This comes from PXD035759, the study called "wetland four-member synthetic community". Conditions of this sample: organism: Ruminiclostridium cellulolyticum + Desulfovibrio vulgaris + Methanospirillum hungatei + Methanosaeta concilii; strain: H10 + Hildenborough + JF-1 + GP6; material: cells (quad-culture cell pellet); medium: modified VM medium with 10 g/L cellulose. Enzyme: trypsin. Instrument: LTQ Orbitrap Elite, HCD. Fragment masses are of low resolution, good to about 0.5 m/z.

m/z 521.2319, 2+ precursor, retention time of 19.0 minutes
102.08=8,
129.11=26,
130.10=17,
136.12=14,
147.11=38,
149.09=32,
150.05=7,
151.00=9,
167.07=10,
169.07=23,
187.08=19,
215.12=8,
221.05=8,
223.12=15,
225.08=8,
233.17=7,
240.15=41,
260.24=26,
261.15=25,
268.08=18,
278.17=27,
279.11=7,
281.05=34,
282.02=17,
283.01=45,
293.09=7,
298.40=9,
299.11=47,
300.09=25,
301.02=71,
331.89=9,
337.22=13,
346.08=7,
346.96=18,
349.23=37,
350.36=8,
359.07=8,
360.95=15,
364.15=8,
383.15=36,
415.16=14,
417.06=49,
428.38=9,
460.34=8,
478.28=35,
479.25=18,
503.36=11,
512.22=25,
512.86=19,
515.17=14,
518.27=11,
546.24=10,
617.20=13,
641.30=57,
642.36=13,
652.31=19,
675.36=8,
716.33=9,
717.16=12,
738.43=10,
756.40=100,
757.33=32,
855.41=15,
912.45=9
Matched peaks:
* 147.11 = y1
* 278.17 = y2
* 349.23 = y3
* 478.28 = y4
* 641.30 = y5
* 756.40 = y6
* 855.41 = y7
* 428.38 = y7^2+
* 912.45 = y8
* 187.08 = b2
* 129.11 = y1-H2O
* 260.24 = y2-H2O
* 169.07 = b2-H2O
* 268.08 = b3-H2O
* 383.15 = b4-H2O
* 546.24 = b5-H2O
* 675.36 = b6-H2O
* 102.08 = a1
* 512.22 = precursor-H2O^2+
* 136.12 = imm(Y)
* 350.36 = y3 13C
* 642.36 = y5 13C
* 757.33 = y6 13C
Ranking:
- EGVDYEAMK (very high, 99%)
Chemical formula: C44H68N10O17S
Intensity explained: 44%
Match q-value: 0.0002
From protein: Pyridoxamine 5'-phosphate oxidase-related, FMN-binding protein (MCON_0501, F4BWV6)
Neutral mass: 1040.449 Da